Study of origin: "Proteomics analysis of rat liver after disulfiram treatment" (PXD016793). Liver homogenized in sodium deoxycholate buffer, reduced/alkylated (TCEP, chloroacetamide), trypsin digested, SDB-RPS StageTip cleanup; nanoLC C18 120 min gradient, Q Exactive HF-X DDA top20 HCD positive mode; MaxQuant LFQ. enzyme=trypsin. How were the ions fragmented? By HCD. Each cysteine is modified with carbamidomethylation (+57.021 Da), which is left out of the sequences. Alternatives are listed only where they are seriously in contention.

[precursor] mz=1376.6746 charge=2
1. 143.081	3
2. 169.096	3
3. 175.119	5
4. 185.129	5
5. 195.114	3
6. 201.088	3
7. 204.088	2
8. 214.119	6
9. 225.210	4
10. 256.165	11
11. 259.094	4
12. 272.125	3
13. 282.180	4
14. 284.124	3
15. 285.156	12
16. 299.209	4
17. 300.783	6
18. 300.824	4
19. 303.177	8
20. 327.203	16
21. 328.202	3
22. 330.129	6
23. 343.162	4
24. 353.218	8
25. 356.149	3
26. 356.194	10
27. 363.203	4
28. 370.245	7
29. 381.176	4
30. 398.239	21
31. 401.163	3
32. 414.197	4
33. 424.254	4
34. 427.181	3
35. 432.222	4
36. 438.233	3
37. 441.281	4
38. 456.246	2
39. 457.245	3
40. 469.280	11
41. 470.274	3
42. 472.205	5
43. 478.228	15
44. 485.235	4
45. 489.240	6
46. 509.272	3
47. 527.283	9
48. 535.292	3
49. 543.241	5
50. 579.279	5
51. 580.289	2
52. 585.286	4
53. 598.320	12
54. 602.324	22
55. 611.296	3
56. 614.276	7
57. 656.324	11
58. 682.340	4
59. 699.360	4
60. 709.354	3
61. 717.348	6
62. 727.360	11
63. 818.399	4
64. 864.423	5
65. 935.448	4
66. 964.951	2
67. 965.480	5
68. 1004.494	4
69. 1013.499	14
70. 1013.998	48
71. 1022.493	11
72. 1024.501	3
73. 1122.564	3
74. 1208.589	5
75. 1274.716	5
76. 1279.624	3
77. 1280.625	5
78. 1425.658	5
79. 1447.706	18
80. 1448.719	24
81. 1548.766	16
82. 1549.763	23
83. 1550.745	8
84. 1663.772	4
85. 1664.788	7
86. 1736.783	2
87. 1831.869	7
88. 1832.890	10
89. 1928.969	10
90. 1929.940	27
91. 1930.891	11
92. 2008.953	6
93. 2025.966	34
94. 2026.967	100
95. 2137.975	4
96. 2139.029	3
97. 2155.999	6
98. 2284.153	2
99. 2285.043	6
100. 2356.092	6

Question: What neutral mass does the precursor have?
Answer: 2751.335 Da, found by subtracting 1.00728 from the m/z and multiplying the difference by 2.

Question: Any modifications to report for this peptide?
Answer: No, nothing to report.

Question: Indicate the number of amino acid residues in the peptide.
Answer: The peptide is 28 residues long.

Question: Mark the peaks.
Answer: 175.119 (y1 +R), 303.177 (y2 +Q), 432.222 (y3 +E), 489.240 (y4 +G), 602.324 (y5 +L), 717.348 (y6 +D), 864.423 (y7 +F), 935.448 (y8 +A), 1022.493 (y9 +S), 1208.589 (y11 +SV), 1279.624 (y12 +A), 1447.706 (y14 +PA), 1548.766 (y15 +T), 1663.772 (y16 +D), 1831.869 (y18 +PA), 1928.969 (y19 +P), 2025.966 (y20 +P), 1013.499 (y20^2), 185.129 (b2 +AL), 256.165 (b3 +A), 327.203 (b4 +A), 398.239 (b5 +A), 469.280 (b6 +A), 598.320 (b7 +E), 727.360 (b8 +E), 1004.494 (y9-18), 2008.953 (y20-17), 2137.975 (y21-17), 709.354 (b8-18), 299.209 (a4), 370.245 (a5), 441.281 (a6), 214.119 (AAA internal), 272.125 (AAE internal), 284.124 (PAD internal), 285.156 (AAAA internal), 330.129 (AEE internal), 343.162 (AAAE internal), 363.203 (PPPA internal), 381.176 (PPAD internal), 401.163 (AAEE internal), 427.181 (AEEP internal), 478.228 (PPPAD internal), 579.279 (PPPADT internal), 1448.719 (y14 isotope), 1549.763 (y15 isotope), 1664.788 (y16 isotope)

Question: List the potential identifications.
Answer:
* ALAAAAEEPPPADTPAASVSAFDLGEQR (prob. 99%)

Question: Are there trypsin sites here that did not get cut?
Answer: No.

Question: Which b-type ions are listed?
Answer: b2, b3, b4, b5, b6, b7 and b8.